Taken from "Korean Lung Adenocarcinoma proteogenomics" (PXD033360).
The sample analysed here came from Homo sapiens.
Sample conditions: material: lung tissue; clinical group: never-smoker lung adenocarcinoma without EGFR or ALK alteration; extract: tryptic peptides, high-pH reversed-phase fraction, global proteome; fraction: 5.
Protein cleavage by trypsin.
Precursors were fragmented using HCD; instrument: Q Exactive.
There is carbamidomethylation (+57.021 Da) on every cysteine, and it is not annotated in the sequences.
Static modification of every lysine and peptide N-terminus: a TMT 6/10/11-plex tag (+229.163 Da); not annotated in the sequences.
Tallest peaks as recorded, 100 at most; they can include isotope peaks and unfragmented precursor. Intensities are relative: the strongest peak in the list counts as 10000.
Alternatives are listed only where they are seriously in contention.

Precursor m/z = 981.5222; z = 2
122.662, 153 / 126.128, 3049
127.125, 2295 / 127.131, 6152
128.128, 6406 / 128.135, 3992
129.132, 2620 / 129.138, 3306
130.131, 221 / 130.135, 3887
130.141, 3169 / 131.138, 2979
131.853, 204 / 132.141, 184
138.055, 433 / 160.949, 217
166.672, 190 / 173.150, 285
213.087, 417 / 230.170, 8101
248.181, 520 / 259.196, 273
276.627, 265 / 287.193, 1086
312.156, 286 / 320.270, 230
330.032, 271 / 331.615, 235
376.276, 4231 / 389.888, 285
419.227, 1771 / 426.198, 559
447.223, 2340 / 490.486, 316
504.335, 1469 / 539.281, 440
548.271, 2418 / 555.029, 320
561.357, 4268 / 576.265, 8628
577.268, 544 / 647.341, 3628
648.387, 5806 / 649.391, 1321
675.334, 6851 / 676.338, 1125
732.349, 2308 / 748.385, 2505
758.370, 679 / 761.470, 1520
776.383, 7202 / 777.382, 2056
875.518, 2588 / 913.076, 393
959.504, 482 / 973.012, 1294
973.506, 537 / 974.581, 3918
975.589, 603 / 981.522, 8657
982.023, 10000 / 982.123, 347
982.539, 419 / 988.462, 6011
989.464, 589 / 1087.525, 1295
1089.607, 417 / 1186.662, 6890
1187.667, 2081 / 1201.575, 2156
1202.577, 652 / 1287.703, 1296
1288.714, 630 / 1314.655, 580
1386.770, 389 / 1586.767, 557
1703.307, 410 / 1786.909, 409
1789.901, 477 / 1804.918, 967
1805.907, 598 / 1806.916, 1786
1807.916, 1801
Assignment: GCEVTPDVNISGQK
Est. probability: 0.99
Also possible: none
Modifications: only the fixed ones | Formula: C77[13C]8H142N20[15N]2O28S | Precursor mass error: +0.2 ppm | Matched intensity: 92% | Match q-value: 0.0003 | Protein match: Fermitin family homolog 2 (FERMT2, Q96AC1) | Residues: 425-438 | Precursor neutral mass: 1961.030 Da | Residues whose order the peaks leave open: none
Interpreted peaks:
- 982.023: p^2 isotope
- 981.522: p^2
- 576.265: b3
- 230.170: whole tag
- 776.383: b5
- 1186.662: y9
- 675.334: b4
- 128.128: reporter ion
- 127.131: reporter ion
- 988.462: b7
- 648.387: y4
- 561.357: y3
- 376.276: y1
- 128.135: reporter ion
- 974.581: y7
- 130.135: reporter ion
- 647.341: a4
- 129.138: reporter ion
- 130.141: reporter ion
- 126.128: reporter ion
- 131.138: reporter ion
- 129.132: reporter ion
- 875.518: y6
- 748.385: a5
- 548.271: a3
- 447.223: b2
- 127.125: reporter ion
- 1201.575: b9
- 1187.667: y9 isotope
- 777.382: b5 isotope
- 419.227: a2
- 761.470: y5
- 504.335: y2
- 649.391: y4 isotope
- 1287.703: y10
- 1087.525: b8
- 973.012: p-17^2
- 676.338: b4 isotope
- 287.193: b1
- 758.370: b5-18
- 1202.577: b9 isotope
- 1288.714: y10 isotope
- 975.589: y7 isotope
- 989.464: b7 isotope
- 1314.655: b10
- 426.198: internal PDVN
- 1586.767: b13
- 577.268: b3 isotope
- 973.506: p-17^2 isotope
- 539.281: internal PDVNI
- 213.087: internal PD
- 1089.607: y8
- 1386.770: y11
- 312.156: internal PDV
- 259.196: a1
- 130.131: reporter ion
- 132.141: reporter ion isotope